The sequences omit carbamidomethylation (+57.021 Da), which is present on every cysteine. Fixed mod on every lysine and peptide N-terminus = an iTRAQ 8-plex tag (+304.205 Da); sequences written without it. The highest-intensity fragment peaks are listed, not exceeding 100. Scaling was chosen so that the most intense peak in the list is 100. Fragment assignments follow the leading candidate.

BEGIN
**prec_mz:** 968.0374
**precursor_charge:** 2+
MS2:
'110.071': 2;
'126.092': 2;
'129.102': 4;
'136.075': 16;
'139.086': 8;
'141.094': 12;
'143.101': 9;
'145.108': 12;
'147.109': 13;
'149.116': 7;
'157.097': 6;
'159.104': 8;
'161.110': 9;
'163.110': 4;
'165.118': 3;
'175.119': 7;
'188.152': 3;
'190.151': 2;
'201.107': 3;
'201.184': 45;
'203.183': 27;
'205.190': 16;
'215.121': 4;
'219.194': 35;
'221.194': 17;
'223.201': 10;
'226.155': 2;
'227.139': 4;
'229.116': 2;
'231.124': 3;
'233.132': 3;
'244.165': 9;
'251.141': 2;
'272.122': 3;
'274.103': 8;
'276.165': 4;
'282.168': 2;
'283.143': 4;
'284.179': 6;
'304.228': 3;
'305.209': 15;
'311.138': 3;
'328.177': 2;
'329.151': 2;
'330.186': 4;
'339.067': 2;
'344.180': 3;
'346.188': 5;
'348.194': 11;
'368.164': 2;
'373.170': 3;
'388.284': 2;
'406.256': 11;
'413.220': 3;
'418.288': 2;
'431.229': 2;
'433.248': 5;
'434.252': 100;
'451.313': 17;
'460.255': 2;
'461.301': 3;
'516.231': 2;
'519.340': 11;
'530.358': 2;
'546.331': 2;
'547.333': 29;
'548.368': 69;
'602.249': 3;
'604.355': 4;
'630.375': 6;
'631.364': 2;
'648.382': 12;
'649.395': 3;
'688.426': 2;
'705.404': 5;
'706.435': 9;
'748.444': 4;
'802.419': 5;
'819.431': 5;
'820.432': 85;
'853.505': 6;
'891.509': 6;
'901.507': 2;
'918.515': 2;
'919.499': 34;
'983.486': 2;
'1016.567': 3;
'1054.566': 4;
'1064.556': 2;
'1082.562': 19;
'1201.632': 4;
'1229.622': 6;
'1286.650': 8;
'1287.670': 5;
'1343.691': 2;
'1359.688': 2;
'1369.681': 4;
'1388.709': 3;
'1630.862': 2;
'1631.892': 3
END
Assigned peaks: 451.313 is y1 +K | 548.368 is y2 +P | 706.435 is y4 +GT | 853.505 is y5 +F | 1016.567 is y6 +Y | 1287.670 is y9 +GDV | 1388.709 is y10 +T | 434.252 is b1 +E | 547.333 is b2 +L | 648.382 is b3 +T | 705.404 is b4 +G | 820.432 is b5 +D | 919.499 is b6 +V | 1082.562 is b7 +Y | 1229.622 is b8 +F | 1286.650 is b9 +G | 530.358 is y2-H2O | 688.426 is y4-H2O | 630.375 is b3-H2O | 802.419 is b5-H2O | 1064.556 is b7-H2O | 1369.681 is b10-H2O | 406.256 is a1 | 519.340 is a2 | 891.509 is a6 | 1054.566 is a7 | 1201.632 is a8 | 272.122 is GDV internal | 274.103 is TGD internal | 283.143 is YF-CO internal | 311.138 is YF internal | 373.170 is TGDV internal | 136.075 is Y immonium | 305.209 is intact tag
Suggested sequence: ELTGDVYFGTPK
Probability correct: 99%
Other possibilities: none
PTMs: only the fixed ones
Formula: C75[13C]14H139N19[15N]2O26
Calculated monoisotopic mass: 1934.0611 Da
Backbone bonds with an ion: 11 of 11
From protein: Isopropylmalate dehydrogenase-like domain-containing protein (PTTT1_LOCUS8286, A0A8J9S3R3)
Taxon: Phaeodactylum tricornutum
Neutral mass: 1934.060 Da
Stretches of unproven order: none

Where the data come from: The sample material stems from Phaeodactylum tricornutum. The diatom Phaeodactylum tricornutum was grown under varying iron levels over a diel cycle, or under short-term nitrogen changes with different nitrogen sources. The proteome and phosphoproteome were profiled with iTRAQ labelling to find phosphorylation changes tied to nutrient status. Proteolysis was carried out with trypsin. Which instrument? LTQ Orbitrap Velos.